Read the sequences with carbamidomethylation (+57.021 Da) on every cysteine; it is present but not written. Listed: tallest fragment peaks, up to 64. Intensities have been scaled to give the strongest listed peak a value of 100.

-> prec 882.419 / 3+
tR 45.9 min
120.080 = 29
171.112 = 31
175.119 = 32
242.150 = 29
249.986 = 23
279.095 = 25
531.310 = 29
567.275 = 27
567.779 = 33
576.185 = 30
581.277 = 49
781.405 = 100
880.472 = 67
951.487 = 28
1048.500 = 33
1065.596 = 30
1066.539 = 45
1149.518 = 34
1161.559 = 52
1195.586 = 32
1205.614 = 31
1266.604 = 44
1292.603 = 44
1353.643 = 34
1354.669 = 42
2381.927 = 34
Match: IAVDTERDNFMSAEDAVSYGLVDK
Chance of being right: 90%
Formula: C113H177N29O42S
Theoretical neutral mass: 2644.2327 Da
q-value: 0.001
Peak annotations: 120.080 is immonium F, 171.112 is int AV, 531.310 is y(5), 581.277 is b(10)++, 781.405 is y(7), 880.472 is y(8), 1066.539 is y(10), 1161.559 is b(10), 1195.586 is y(11), 1266.604 is y(12), 1292.603 is b(11), 1353.643 is y(13)

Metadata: Proteolytic enzyme: trypsin. The mass spectrometer used was Orbitrap Exploris 480, with HCD as the fragmentation method.